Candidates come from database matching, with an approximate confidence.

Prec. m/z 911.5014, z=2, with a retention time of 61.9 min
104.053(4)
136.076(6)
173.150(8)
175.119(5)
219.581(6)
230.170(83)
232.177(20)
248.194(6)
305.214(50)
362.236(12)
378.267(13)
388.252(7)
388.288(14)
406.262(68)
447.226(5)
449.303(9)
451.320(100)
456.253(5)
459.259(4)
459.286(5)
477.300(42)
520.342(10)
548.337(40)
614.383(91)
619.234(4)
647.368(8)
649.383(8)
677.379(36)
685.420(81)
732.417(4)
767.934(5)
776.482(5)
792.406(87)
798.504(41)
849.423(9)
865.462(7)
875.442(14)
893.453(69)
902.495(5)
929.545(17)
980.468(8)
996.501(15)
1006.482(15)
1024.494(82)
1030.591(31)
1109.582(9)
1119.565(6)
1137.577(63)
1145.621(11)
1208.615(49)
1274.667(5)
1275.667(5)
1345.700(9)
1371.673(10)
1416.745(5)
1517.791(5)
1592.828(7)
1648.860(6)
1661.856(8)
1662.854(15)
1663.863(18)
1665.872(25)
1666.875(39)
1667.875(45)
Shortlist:
1. [+304.2071]-TAAEDTMLAYK[+304.2071] - 50%
2. [+304.2071]-TAAEDTMIAYK[+304.2071] - 50%
Observed mass: 1820.988 Da
Fragment matches for the first candidate:
| m/z | ion |
|---|---|
| 104.053 | imm M |
| 136.076 | imm Y |
| 305.214 | cleaved tag |
| 378.267 | a1 |
| 406.262 | b1 |
| 449.303 | a2 |
| 451.320 | y1 |
| 459.286 | b2-18 |
| 477.300 | b2 |
| 520.342 | a3 |
| 548.337 | b3 |
| 614.383 | y2 |
| 649.383 | a4 |
| 677.379 | b4 |
| 685.420 | y3 |
| 792.406 | b5 |
| 798.504 | y4 |
| 865.462 | a6 |
| 875.442 | b6-18 |
| 893.453 | b6 |
| 902.495 | precursor-18(2+) |
| 929.545 | y5 |
| 996.501 | a7 |
| 1006.482 | b7-18 |
| 1024.494 | b7 |
| 1030.591 | y6 |
| 1109.582 | a8 |
| 1119.565 | b8-18 |
| 1137.577 | b8 |
| 1145.621 | y7 |
| 1208.615 | b9 |
| 1274.667 | y8 |
| 1275.667 | y8 M+1 |
| 1345.700 | y9 |
| 1371.673 | b10 |
| 1416.745 | y10 |

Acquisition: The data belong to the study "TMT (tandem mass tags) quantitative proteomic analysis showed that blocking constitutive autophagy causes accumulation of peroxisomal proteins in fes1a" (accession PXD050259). Species of origin: Arabidopsis thaliana. Conditions of this sample: material: seedlings; medium: MS solid medium. Cleavage enzyme: trypsin. Spectra were acquired by HCD fragmentation; the instrument was Q Exactive HF.